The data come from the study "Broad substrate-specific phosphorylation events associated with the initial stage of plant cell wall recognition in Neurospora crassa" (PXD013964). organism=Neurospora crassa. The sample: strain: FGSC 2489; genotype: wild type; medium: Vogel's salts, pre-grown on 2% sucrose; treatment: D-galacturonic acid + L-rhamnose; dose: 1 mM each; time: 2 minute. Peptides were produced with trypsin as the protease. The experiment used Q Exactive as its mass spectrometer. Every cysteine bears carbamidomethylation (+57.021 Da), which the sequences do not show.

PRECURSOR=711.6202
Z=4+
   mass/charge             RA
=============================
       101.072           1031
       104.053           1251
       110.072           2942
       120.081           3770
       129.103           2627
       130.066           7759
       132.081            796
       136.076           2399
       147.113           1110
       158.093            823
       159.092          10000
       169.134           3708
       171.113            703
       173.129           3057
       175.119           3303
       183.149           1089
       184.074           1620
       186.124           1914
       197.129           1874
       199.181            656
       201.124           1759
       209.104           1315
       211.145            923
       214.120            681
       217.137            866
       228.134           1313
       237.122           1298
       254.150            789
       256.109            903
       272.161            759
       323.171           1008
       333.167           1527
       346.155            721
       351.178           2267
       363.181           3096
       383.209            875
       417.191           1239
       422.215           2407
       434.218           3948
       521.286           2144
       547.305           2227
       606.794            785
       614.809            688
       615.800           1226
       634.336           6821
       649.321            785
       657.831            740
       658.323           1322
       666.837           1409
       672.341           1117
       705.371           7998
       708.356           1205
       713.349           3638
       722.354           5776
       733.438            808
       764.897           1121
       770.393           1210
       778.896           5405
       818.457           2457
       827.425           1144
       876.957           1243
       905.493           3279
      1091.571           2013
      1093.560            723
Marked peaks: y1 (175.119) | y3 (363.181) | y4 (434.218) | y5 (547.305) | y6 (634.336) | y7 (705.371) | y8 (818.457) | y9 (905.493) | y10 (1091.571) | b2 (214.120) | b3 (351.178) | b4 (422.215) | b5 (521.286) | b7 (733.438) | b12(2+) (614.809) | b13(2+) (658.323) | b14(2+) (722.354) | b15(2+) (778.896) | b16(2+) (827.425) | b17(2+) (876.957) | y1-NH3 (158.093) | y3-NH3 (346.155) | y4-NH3 (417.191) | b3-H2O (333.167) | b13-H2O(2+) (649.321) | b14-H2O(2+) (713.349) | b15-NH3(2+) (770.393) | a2 (186.124) | internal PV-CO (169.134) | internal AV (171.113) | internal SL-CO (173.129) | internal LP-CO (183.149) | internal PV (197.129) | internal SL (201.124) | internal HA (209.104) | internal LP (211.145) | internal SLA-H2O (254.150) | internal SLA (272.161) | internal PVW (383.209) | imm(Q) (101.072) | imm(M) (104.053) | imm(H) (110.072) | imm(W) (159.092)
Interpretation: NVHAVIVGEHGDSQLPVWSLASIAGMR
Match probability: 99%
PTMs: none
Molecular formula: C125H199N37O37S
Monoisotopic mass: 2842.4548 Da
Share of listed intensity explained: 75%
Bonds covered: 19 of 26
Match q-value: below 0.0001
Protein's organism: Neurospora crassa